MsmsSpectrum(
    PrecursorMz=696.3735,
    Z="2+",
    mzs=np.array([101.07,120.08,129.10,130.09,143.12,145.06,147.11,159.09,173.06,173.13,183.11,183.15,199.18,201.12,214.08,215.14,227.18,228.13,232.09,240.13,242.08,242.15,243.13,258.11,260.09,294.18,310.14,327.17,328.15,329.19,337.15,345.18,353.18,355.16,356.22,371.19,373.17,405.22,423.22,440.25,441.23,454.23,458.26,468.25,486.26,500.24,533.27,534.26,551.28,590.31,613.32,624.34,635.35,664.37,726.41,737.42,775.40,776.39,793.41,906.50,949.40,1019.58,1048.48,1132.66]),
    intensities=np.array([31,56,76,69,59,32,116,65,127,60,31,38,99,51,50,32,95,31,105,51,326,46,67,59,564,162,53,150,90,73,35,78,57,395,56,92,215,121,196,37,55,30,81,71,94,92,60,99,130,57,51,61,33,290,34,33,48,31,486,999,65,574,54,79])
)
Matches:
1) DGSLLLELQEFK	50%
2) DGSLLIELQEFK	50%
Precursor neutral mass: 1390.732 Da
What each peak is (top candidate):
- imm Q, 101.07
- imm F, 120.08
- y1-H2O, 129.10
- y1-NH3, 130.09
- a2, 145.06
- y1, 147.11
- b2, 173.06
- internal-SL-CO, 173.13
- internal-SL-H2O, 183.11
- internal-LL-CO, 199.18
- internal-SL, 201.12
- internal-LE-CO, 215.14
- internal-LL, 227.18
- a3, 232.09
- b3-H2O, 242.08
- internal-LQ, 242.15
- internal-LE, 243.13
- internal-QE, 258.11
- b3, 260.09
- y2, 294.18
- a4, 345.18
- internal-ELQ-H2O, 353.18
- b4-H2O, 355.16
- internal-LLE, 356.22
- internal-ELQ, 371.19
- b4, 373.17
- y3-H2O, 405.22
- y3, 423.22
- a5, 458.26
- b5-H2O, 468.25
- b5, 486.26
- internal-ELQE, 500.24
- y4-H2O, 533.27
- y4-NH3, 534.26
- y4, 551.28
- y5, 664.37
- y6-H2O, 775.40
- y6, 793.41
- y7, 906.50
- y8, 1019.58
- y9, 1132.66

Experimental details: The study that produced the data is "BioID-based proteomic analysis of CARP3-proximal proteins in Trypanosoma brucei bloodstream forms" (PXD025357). Source organism: Trypanosoma brucei. The sample: material: cells; time: bloodstream form. Proteolysis: trypsin. Acquired on Q Exactive. Fragment peaks have been charge-reduced to 1+ wherever their charge could be determined.